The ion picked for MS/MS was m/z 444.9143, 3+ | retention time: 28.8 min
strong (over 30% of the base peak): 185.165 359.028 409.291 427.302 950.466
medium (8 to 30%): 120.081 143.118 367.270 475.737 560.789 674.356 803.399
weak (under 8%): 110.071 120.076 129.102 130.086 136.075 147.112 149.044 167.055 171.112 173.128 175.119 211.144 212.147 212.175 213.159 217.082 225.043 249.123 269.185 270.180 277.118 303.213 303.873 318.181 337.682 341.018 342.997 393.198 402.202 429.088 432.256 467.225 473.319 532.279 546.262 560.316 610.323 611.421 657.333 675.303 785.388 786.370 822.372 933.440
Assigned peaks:
y1+ 147.11
y2+ 303.21
y3+ 432.26
y4+ 560.32
y5+ 674.36
y5++ 337.68
y6+ 803.40
y6++ 402.20
y7+ 950.47
y7++ 475.74
y8++ 532.28
y9++ 560.79
y10++ 610.32
b2+ 213.16
b3+ 270.18
y1-H2O+ 129.10
y1-NH3+ 130.09
y5-NH3+ 657.33
y6-H2O+ 785.39
y6-NH3+ 786.37
y6-H2O++ 393.20
y7-NH3+ 933.44
y7-NH3++ 467.23
a2+ 185.17
internal GI-CO 143.12
internal GI 171.11
internal FE-CO 249.12
internal FE 277.12
internal GIF 318.18
Imm-F 120.08
Top hit: LVGIFENQERK, probability 0.99
Modifications: none
Chemical formula: C59H97N17O18
Precursor mass error: +1.0 ppm
Matched intensity: 51%
Bonds covered: 10 of 10
Order not fixed by the main ion series: none

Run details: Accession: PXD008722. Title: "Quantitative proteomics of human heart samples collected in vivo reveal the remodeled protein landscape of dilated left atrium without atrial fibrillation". Origin (species): Homo sapiens. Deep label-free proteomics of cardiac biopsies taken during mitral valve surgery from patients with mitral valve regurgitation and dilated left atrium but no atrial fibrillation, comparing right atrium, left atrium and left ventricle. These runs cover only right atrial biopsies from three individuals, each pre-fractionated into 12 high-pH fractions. Sample conditions: material: right atrium biopsy; clinical group: mitral valve regurgitation; fraction: 4. Enzymatic digestion was performed using trypsin. Recorded with HCD fragmentation (instrument: Q Exactive).